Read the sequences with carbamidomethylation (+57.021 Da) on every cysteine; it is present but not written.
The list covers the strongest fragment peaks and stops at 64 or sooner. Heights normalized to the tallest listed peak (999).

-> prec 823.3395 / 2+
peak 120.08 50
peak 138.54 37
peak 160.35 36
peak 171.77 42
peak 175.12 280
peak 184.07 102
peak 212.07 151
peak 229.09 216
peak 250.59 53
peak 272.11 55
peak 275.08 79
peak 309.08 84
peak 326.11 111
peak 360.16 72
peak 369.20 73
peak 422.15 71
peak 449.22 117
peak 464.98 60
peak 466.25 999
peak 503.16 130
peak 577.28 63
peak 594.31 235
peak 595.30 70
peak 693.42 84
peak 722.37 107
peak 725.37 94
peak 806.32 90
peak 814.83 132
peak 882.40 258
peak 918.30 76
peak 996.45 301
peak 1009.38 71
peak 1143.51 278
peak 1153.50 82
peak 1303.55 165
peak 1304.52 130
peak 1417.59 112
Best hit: NNNCFNCQQPGHR (almost certain)
Chemical formula: C64H96N26O22S2
Monoisotopic mass: 1644.6634 Da
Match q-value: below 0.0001
Precursor neutral mass: 1644.664 Da
Ions assigned:
175.12	y1 +R
369.20	y3 +GH
466.25	y4 +P
594.31	y5 +Q
722.37	y6 +Q
882.40	y7 +C
996.45	y8 +N
1143.51	y9 +F
1303.55	y10 +C
1417.59	y11 +N
229.09	b2 +NN
503.16	b4 +NC
449.22	y4-NH3
577.28	y5-NH3
212.07	b2-NH3
326.11	b3-NH3
814.83	precursor-NH3 2+
275.08	internal NC
422.15	internal NCF
120.08	immonium F

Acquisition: The proteins were cleaved with trypsin. How were the ions fragmented? By HCD.